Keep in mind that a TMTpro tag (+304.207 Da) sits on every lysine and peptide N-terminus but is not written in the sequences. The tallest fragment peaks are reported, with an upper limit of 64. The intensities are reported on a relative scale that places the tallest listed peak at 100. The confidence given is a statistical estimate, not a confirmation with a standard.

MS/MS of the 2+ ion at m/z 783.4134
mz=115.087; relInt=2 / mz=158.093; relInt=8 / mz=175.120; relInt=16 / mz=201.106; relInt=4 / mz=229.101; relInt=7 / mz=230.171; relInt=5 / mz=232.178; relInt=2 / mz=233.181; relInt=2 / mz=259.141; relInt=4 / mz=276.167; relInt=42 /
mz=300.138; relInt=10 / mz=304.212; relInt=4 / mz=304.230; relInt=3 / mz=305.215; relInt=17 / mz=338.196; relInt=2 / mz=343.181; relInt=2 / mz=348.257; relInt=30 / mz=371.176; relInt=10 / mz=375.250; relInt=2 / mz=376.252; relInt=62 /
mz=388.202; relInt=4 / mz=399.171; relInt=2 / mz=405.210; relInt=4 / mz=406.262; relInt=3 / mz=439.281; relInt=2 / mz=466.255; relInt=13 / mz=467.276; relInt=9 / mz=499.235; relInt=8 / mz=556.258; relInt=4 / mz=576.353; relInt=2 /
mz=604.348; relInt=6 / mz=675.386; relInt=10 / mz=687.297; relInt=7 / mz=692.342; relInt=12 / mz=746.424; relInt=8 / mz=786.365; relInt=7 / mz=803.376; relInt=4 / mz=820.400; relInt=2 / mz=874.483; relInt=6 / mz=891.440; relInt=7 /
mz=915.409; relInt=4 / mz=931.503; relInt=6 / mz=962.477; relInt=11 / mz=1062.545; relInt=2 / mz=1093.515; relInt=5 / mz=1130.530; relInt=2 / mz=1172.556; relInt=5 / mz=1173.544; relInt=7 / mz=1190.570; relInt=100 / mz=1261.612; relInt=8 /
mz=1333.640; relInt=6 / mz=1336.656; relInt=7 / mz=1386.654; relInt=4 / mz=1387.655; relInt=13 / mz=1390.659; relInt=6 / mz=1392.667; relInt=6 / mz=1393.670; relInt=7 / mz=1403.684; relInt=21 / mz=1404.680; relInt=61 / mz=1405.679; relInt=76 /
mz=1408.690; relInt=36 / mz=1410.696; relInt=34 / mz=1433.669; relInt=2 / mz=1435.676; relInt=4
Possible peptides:
1) APMAAQGMVETR (confident, 99%)
Elemental formula: C59[13C]7H113N17[15N]2O20S2; Calculated mass: 1564.8026 Da; Error: +6.1 ppm; Intensity explained: 53%; Backbone bonds with an ion: 11 of 11; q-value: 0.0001; Protein: Guanine nucleotide-binding protein subunit alpha-13 (Gna13, P27601); Residues: 129-140; Protein's organism: Mus musculus; Measured neutral mass: 1564.812 Da
Interpreted peaks: y1-NH3 at 158.093, y1 at 175.120, int(PM-CO) at 201.106, int(PM) at 229.101, y2-NH3 at 259.141, y2 at 276.167, int(PMA) at 300.138, intact tag at 305.215, a1 at 348.257, int(PMAA) at 371.176, b1 at 376.252, y3 at 405.210, int(PMAAQ) at 499.235, int(PMAAQG) at 556.258, a3 at 576.353, b3 at 604.348, b4 at 675.386, y6 at 692.342, b5 at 746.424, y7-NH3 at 803.376, y7 at 820.400, b6 at 874.483, y8 at 891.440, b7 at 931.503, y9 at 962.477, b8 at 1062.545, y10 at 1093.515, y11-H2O at 1172.556, y11-NH3 at 1173.544, y11 at 1190.570

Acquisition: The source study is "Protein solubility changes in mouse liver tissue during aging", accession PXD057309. Derived from Mus musculus. Recorded for this sample: run type: fraction series; material: liver; fraction: 31. Enzyme used for proteolysis: trypsin. MS instrument: Orbitrap Exploris 480 | fragmentation: HCD.